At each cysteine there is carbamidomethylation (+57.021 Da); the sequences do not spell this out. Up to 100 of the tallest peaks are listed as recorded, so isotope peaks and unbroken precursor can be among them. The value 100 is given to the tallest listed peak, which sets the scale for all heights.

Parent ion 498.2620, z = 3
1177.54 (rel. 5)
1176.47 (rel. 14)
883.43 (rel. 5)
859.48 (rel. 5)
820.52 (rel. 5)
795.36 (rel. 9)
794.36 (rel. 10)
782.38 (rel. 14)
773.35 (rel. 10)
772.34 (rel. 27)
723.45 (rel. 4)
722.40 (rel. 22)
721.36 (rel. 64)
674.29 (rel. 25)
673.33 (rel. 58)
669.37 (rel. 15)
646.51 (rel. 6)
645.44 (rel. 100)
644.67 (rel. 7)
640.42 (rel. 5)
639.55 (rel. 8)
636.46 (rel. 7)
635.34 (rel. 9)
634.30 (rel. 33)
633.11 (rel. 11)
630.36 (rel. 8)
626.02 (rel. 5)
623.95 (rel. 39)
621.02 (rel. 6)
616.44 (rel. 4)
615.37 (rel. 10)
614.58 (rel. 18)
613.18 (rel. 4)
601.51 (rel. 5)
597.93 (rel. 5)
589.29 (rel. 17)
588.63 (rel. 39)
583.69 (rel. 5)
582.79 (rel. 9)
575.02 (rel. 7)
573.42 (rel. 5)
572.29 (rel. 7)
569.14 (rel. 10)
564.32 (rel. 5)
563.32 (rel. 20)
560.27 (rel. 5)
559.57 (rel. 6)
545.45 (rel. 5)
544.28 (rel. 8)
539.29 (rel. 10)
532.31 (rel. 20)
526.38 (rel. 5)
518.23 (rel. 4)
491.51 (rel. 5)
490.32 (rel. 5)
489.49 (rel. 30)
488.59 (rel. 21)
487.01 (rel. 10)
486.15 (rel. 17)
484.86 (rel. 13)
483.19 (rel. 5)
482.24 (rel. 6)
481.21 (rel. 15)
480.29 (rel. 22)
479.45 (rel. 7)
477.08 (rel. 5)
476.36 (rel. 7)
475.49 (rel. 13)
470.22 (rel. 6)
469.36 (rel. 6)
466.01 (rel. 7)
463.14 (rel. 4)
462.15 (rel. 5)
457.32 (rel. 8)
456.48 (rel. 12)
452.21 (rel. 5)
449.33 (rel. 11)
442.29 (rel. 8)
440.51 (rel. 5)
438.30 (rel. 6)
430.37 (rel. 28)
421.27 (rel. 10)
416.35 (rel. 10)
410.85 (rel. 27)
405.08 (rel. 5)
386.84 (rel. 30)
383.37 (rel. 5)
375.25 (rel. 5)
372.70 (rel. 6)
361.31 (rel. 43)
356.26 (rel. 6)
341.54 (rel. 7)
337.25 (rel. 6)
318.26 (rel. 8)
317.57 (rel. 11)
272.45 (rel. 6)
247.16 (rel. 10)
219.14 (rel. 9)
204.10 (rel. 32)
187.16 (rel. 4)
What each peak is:
y2+ +GK 204.10
y4+ +VL 416.35
y5+ +M[Oxidation] 563.32
y6+ +A 634.30
y7+ +S 721.36
y7++ 361.31
y8+ +V 820.52
y8++ 410.85
y9++ +E 475.49
y12++ +APE 623.95
b2+ +VF 247.16
b5+ +APE 544.28
b6+ +E 673.33
b7+ +V 772.34
b7++ 386.84
b8+ +S 859.48
b8++ 430.37
b10++ +AM[Oxidation] 539.29
b11+ +V 1176.47
b12++ +L 645.44
b8-H2O++ 421.27
a2+ 219.14
b11++ or y11++ 588.63
y5+ M+1 564.32
y6+ M+1 635.34
b6+ M+1 674.29
y7+ M+1 722.40
b7+ M+1 773.35
b11+ M+1 1177.54
Interpretation: VFAPEEVSAM[Oxidation]VLGK
Estimated probability: 0.99
Theoretical neutral mass: 1491.7643 Da; Mass error: -0.1 ppm; Intensity explained: 55%; Bonds covered: 9 of 13; Measured neutral mass: 1491.764 Da

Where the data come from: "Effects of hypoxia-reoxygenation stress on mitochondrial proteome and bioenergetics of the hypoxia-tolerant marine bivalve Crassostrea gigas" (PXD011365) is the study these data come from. The sample derives from Magallana gigas. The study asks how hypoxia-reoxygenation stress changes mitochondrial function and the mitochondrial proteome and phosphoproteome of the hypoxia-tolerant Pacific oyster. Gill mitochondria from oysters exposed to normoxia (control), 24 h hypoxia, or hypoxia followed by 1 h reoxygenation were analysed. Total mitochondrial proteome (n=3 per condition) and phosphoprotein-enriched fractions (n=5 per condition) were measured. Recorded for this sample: material: gill mitochondria; extract: phosphoprotein-enriched mitochondrial proteins. Digestion protease: trypsin. Fragment tolerance: 0.5 m/z.